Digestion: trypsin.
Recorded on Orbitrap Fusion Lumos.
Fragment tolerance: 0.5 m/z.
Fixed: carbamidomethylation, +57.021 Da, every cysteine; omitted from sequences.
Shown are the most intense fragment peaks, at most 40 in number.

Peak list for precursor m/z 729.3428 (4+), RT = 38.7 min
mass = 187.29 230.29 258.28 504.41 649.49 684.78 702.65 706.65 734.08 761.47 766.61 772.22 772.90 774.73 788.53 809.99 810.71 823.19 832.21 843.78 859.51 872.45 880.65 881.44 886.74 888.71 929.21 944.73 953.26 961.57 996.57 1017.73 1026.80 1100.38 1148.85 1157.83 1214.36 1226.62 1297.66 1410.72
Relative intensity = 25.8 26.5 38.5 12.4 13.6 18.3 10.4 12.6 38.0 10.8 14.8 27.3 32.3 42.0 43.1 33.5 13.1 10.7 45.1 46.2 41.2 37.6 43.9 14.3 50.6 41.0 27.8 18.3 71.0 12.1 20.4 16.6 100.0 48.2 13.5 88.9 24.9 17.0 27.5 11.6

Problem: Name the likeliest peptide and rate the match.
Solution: AWETLDFFEIDHLATEHAGNLSGGQR, fairly confident, 90%

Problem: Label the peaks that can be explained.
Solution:
230.29 a2
258.28 b2
504.41 y5
649.49 y13²⁺
734.08 y20³⁺
772.22 y21³⁺
774.73 y15²⁺
788.53 y8
823.19 y16-H2O²⁺
832.21 y16²⁺
843.78 y23³⁺
859.51 y9
886.74 y24³⁺ or b15-H2O²⁺
888.71 y17²⁺
953.26 y18²⁺
996.57 y10
1017.73 y19-H2O²⁺
1026.80 y19²⁺
1100.38 y20²⁺
1157.83 y21²⁺
1214.36 y22²⁺
1226.62 y12
1297.66 y13
1410.72 y14

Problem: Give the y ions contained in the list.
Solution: y5, y8, y9, y10, y12, y13, y14, y15, y16, y17, y18, y19, y20, y21, y22 and y23.

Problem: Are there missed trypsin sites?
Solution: None.